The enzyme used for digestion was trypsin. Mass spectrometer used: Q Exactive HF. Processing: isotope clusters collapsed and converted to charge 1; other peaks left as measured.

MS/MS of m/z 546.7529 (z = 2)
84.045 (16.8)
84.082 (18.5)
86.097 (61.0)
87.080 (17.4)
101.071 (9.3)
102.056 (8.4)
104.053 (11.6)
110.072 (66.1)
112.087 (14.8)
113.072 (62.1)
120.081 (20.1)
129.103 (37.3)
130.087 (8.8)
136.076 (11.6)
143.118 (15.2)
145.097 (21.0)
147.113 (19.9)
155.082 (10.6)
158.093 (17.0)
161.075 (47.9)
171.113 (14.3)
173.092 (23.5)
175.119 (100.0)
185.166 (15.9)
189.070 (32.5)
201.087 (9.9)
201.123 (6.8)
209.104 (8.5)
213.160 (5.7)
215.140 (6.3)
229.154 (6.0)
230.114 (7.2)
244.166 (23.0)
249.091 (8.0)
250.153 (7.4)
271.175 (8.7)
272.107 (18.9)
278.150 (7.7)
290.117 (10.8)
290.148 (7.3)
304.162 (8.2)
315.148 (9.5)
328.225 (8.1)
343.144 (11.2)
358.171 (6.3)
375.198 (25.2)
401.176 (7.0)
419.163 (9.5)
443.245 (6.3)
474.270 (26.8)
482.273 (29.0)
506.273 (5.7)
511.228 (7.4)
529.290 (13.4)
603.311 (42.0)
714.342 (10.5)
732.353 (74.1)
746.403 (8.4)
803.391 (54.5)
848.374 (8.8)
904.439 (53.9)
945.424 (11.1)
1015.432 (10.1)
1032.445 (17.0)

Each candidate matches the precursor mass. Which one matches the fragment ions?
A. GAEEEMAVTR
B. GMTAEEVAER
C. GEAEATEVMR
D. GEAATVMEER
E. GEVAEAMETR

B.

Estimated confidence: secure, 99%
Marked peaks: 84.045 imm(E-H2O); 102.056 imm(E); 104.053 imm(M); 112.087 imm(R-NH3); 143.118 internal VA-CO; 145.097 internal TA-CO; 155.082 internal TA-H2O; 158.093 y1-NH3; 161.075 a2; 171.113 internal VA; 173.092 internal TA; 175.119 y1; 189.070 b2; 201.087 internal AE; 272.107 b3-H2O; 290.117 b3; 304.162 y2; 343.144 b4-H2O; 358.171 y3-NH3; 375.198 y3; 474.270 y4; 603.311 y5; 714.342 y6-H2O; 732.353 y6; 803.391 y7; 904.439 y8